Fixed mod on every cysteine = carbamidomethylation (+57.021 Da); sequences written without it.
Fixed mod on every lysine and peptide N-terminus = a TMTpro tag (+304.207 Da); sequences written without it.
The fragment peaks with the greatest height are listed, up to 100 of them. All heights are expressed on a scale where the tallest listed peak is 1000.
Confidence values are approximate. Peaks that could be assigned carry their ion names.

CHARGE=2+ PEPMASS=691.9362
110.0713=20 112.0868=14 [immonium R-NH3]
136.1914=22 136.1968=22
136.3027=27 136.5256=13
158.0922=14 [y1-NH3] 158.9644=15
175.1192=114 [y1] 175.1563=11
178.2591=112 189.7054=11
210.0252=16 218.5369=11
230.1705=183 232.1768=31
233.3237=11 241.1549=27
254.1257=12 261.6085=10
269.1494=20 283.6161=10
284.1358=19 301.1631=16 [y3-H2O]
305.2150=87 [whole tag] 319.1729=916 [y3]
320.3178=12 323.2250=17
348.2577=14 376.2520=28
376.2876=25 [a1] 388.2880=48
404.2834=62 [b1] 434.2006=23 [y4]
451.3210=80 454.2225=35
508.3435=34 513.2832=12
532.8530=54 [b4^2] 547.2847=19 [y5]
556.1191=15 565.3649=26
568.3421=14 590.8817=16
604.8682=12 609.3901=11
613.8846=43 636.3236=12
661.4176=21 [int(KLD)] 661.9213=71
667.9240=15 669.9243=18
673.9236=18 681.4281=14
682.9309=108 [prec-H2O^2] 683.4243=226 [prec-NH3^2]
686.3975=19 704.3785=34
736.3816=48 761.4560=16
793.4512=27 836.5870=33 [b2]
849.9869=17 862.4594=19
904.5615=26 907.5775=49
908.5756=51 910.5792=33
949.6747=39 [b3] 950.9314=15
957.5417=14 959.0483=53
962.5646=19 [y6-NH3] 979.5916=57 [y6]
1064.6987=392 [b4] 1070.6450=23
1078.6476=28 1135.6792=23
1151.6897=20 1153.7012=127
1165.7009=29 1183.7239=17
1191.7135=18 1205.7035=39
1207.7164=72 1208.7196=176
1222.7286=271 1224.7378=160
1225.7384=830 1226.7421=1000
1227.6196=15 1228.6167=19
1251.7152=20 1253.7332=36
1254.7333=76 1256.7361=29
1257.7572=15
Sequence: VKLDGSR - secure, 99%
PTMs: only the fixed ones
Error: +2.9 ppm
Explained intensity: 33%
Neutral mass: 1381.858 Da
Order not shown by the fragments: G5-S6

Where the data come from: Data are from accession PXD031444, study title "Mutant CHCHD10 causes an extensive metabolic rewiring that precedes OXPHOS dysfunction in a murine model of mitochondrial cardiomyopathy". The analysed material came from Mus musculus. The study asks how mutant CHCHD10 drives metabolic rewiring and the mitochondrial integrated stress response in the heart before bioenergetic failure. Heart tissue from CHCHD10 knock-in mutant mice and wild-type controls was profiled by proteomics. Sample details: material: heart. The digestion used trypsin. Which instrument and fragmentation? Orbitrap Fusion Lumos and HCD.